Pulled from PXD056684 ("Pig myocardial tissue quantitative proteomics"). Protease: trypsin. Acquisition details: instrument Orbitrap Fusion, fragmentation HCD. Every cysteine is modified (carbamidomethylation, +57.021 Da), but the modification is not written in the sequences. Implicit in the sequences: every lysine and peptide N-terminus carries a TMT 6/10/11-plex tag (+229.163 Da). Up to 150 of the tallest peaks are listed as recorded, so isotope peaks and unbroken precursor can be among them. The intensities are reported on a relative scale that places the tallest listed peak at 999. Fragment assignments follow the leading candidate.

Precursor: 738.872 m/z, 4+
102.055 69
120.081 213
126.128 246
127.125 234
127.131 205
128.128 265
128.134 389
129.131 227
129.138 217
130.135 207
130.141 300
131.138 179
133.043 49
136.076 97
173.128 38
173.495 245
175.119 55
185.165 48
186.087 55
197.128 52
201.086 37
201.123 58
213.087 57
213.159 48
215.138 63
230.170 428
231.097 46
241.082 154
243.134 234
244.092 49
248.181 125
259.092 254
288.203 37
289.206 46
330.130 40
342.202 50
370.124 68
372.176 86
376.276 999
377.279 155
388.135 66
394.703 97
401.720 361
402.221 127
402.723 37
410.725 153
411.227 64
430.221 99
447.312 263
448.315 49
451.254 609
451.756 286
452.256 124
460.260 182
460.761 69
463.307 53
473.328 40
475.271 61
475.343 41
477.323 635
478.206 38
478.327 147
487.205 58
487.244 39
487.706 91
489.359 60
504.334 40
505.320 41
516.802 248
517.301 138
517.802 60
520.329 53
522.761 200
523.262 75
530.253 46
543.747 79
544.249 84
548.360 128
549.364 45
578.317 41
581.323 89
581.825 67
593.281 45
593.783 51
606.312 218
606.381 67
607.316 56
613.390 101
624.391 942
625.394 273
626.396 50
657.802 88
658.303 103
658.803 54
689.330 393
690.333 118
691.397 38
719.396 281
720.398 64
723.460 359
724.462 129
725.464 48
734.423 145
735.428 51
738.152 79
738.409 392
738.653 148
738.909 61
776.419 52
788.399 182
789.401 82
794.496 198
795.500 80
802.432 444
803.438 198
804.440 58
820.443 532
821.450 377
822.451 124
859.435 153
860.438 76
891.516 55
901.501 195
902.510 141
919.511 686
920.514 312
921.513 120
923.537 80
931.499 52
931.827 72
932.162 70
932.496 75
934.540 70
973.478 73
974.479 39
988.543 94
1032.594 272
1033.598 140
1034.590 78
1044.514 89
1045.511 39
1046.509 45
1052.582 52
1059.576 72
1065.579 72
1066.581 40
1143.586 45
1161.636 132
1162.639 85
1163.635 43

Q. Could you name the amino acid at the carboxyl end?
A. Lysine, K.

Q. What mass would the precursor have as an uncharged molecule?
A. A neutral mass of 2951.459 Da follows from (m/z − 1.00728) × 4.

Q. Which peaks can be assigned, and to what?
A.
376.276	y1
447.312	y2
548.360	y3
734.423	y5
934.540	y7
1065.579	y8
689.330	b5
788.399	b6
859.435	b7
973.478	b8
1044.514	b9
1143.586	b10
1161.636	y9-NH3
581.323	y9-NH3²⁺
244.092	int. DGA
102.055	immonium E
133.043	immonium C(cam)
230.170	intact tag
126.128	tag reporter
127.125	tag reporter
127.131	tag reporter
128.128	tag reporter
128.134	tag reporter
129.131	tag reporter
129.138	tag reporter
130.135	tag reporter
130.141	tag reporter
131.138	tag reporter
377.279	y1 isotope
448.315	y2 isotope
549.364	y3 isotope
581.825	y9-NH3²⁺ isotope
690.333	b5 isotope
735.428	y5 isotope
789.401	b6 isotope
860.438	b7 isotope
974.479	b8 isotope
1045.511	b9 isotope
1046.509	b9 2nd isotope
1066.581	y8 isotope
1162.639	y9-NH3 isotope
1163.635	y9-NH3 2nd isotope

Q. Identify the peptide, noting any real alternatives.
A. AEGSDVANAVLDGADCIMLSGETAK
Estimated confidence: confident

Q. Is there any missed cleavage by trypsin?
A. Missed sites: 0.

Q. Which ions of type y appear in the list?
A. y1, y2, y3, y5, y7 and y8.

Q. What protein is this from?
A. Pyruvate kinase (PKM, A0A0B8S031), residues 343 to 367.